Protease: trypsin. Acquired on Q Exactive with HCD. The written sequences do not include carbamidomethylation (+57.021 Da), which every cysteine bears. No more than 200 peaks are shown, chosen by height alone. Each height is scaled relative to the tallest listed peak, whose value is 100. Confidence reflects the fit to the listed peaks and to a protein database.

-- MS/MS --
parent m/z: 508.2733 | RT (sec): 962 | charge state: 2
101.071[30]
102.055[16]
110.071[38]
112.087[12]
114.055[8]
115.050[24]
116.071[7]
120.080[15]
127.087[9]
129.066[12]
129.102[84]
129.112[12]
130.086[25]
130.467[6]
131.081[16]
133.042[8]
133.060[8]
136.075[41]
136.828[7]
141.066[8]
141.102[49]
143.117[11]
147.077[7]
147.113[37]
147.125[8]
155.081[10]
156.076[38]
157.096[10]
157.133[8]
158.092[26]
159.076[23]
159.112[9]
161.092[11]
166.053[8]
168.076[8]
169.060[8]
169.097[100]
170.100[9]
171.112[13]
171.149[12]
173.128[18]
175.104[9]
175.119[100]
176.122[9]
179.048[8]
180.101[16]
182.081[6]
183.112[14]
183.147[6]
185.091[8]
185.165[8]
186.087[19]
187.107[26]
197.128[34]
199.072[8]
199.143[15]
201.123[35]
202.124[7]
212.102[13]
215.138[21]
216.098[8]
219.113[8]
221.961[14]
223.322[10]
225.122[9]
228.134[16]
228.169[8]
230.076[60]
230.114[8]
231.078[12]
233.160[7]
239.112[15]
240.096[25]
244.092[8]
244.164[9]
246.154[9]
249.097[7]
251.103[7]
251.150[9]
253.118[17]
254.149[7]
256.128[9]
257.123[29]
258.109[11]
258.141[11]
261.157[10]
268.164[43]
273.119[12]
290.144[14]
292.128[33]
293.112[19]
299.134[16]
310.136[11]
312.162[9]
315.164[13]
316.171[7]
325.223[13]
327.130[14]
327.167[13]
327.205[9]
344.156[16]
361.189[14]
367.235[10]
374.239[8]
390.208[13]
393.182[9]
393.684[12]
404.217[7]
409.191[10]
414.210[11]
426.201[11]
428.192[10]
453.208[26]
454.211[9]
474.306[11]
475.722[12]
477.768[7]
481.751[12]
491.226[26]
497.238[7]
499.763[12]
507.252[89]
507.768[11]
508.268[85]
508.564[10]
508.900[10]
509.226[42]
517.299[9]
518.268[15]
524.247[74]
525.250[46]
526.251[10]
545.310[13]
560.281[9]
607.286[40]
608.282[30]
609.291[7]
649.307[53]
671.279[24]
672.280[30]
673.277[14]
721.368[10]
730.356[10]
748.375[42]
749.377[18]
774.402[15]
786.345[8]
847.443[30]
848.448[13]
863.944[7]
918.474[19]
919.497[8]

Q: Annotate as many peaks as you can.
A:
175.12	y1
246.15	y2
390.21	y4
518.27	y5
649.31	y6
748.38	y7
847.44	y8
918.47	y9
169.10	b2
268.16	b3
367.24	b4
158.09	y1-17
730.36	y7-18
141.10	a2
499.76	precursor-17^2+
508.27	precursor^2+
216.10	internal GSA
273.12	internal QGS
344.16	internal QGSA
101.07	Q immonium
112.09	R-17 immonium
129.11	R immonium
170.10	b2 isotope
176.12	y1 isotope
749.38	y7 isotope
848.45	y8 isotope

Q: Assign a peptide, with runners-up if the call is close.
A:
#1 PAVVMQGSAR	firm, 99%